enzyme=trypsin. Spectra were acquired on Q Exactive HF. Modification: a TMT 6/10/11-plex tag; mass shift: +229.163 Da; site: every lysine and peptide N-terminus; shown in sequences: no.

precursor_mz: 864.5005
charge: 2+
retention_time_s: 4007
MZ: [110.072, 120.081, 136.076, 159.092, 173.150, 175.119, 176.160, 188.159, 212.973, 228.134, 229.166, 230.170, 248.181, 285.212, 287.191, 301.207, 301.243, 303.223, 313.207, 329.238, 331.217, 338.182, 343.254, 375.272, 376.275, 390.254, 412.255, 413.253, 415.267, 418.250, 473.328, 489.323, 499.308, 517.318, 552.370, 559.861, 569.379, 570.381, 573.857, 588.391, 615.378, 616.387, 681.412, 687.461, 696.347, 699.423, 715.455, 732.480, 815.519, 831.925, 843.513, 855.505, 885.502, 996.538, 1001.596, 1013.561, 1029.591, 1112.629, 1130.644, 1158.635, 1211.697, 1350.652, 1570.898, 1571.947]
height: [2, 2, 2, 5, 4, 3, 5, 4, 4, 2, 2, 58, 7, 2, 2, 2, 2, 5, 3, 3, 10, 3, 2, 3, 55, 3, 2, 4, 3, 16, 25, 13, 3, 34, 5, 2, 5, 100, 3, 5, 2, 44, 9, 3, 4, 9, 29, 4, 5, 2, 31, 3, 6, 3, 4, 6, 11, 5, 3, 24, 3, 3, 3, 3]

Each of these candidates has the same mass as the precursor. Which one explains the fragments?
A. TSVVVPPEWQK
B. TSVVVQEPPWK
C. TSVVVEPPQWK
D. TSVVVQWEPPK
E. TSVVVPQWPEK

Which one? D, TSVVVQWEPPK.

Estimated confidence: 0.99
Ion assignments: 376.275 = y1 | 473.328 = y2 | 570.381 = y3 | 699.423 = y4 | 885.502 = y5 | 1013.561 = y6 | 1112.629 = y7 | 1211.697 = y8 | 331.217 = b1 | 418.250 = b2 | 517.318 = b3 | 616.387 = b4 | 715.455 = b5 | 843.513 = b6 | 1029.591 = b7 | 1158.635 = b8 | 552.370 = y3-H2O | 681.412 = y4-H2O | 996.538 = y6-NH3 | 499.308 = b3-H2O | 303.223 = a1 | 390.254 = a2 | 489.323 = a3 | 588.391 = a4 | 687.461 = a5 | 815.519 = a6 | 1001.596 = a7 | 1130.644 = a8 | 855.505 = prec-H2O^2+ | 228.134 = int(VQ) | 159.092 = immonium W | 230.170 = whole tag